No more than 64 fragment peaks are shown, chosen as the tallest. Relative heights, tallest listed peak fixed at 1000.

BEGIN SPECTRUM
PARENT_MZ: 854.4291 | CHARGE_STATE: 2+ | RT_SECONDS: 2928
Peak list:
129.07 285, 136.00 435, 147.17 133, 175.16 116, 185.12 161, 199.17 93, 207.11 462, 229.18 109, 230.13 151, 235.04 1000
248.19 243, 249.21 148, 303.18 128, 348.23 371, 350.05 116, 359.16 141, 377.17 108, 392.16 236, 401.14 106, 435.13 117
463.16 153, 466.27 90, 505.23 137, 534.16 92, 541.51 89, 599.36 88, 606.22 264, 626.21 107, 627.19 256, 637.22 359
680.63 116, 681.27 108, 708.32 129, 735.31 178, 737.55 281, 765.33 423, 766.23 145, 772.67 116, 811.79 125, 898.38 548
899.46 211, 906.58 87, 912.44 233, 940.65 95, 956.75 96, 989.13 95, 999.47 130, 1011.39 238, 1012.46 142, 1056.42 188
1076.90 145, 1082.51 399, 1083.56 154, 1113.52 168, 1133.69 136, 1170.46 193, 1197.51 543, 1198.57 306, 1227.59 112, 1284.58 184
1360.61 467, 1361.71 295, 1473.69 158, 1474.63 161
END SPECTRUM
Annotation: 129.07 y1-H2O, 147.17 y1, 207.11 a2, 230.13 y2-H2O, 235.04 b2, 248.19 y2, 348.23 b3, 359.16 y3-H2O, 377.17 y3, 505.23 y4, 599.36 y10²⁺, 606.22 y5, 626.21 b5, 735.31 y6, 737.55 y12²⁺, 898.38 y7, 899.46 y7 13C, 1011.39 y8, 1012.46 y8 13C, 1082.51 y9, 1083.56 y9 13C, 1197.51 y10, 1198.57 y10 13C, 1360.61 y11, 1361.71 y11 13C, 1473.69 y12, 1474.63 y12 13C
Candidate sequences:
1. YALYDALYETKETK, probability 0.99
Monoisotopic mass: 1706.8403 Da; Precursor error: +1.9 ppm; Matched intensity: 56%; Observed mass: 1706.844 Da; Order not shown by the fragments: Y1-A2

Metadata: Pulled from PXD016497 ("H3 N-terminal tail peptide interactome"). organism=Xenopus laevis. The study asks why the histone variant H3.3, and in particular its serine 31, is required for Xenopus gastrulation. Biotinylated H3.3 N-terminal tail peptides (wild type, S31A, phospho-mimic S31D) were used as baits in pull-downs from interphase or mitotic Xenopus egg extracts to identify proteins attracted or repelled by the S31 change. Sample details: material: egg extract; extract: biotinylated H3.3 N-terminal tail peptide pull-down, streptavidin beads. Enzymatic digestion was performed using trypsin. The spectra come from Orbitrap Fusion, and fragmentation was by HCD. MS2 resolution: low (0.5 m/z tolerance).